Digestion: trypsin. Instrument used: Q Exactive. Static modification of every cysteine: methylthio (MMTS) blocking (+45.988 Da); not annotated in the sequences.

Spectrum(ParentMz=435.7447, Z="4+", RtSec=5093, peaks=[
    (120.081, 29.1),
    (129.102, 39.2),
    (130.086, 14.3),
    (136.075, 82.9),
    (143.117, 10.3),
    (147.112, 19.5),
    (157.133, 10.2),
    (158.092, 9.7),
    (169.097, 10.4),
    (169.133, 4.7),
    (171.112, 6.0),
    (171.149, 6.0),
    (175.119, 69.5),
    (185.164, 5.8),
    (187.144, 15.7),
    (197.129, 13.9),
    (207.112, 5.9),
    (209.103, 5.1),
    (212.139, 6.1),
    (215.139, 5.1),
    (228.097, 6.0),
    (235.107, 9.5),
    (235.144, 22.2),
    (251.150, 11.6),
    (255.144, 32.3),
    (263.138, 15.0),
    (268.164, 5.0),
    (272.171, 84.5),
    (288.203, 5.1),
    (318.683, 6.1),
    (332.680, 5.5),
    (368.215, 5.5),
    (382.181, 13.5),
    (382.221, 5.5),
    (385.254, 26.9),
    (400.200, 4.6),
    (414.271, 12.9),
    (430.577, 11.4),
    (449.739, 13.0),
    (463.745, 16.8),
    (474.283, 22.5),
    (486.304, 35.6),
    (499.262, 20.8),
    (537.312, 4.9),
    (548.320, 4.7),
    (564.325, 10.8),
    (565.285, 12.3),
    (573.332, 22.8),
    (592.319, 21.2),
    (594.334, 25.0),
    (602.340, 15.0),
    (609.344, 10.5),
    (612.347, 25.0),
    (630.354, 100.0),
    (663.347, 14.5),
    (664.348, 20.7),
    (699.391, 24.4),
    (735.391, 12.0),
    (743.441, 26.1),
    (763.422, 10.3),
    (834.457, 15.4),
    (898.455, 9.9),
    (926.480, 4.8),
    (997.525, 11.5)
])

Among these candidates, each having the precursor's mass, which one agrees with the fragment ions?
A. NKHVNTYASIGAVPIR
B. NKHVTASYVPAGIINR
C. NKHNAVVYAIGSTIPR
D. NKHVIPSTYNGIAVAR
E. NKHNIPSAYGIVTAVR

Candidate C, NKHNAVVYAIGSTIPR. Counting the matched b and y ions gives 3 for A, 1 for B, 16 for C, 1 for D and 1 for E.

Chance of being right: 0.98
Assignments: y1 175.12, y2 272.17, y3 385.25, y4 486.30, y5 573.33, y6 630.35, y7 743.44, b5 565.29, b6 664.35, b6^2+ 332.68, b7 763.42, b7^3+ 255.14, b8 926.48, b8^2+ 463.75, b9 997.53, b9^2+ 499.26, y1-NH3 158.09, y4-NH3^2+ 235.14, y6-H2O 612.35, AV-CO internal 143.12, AV internal 171.11, TI-CO internal 187.14, TI-H2O internal 197.13, YA-CO internal 207.11, TI internal 215.14, YA internal 235.11, VY internal 263.14, Imm-Y 136.08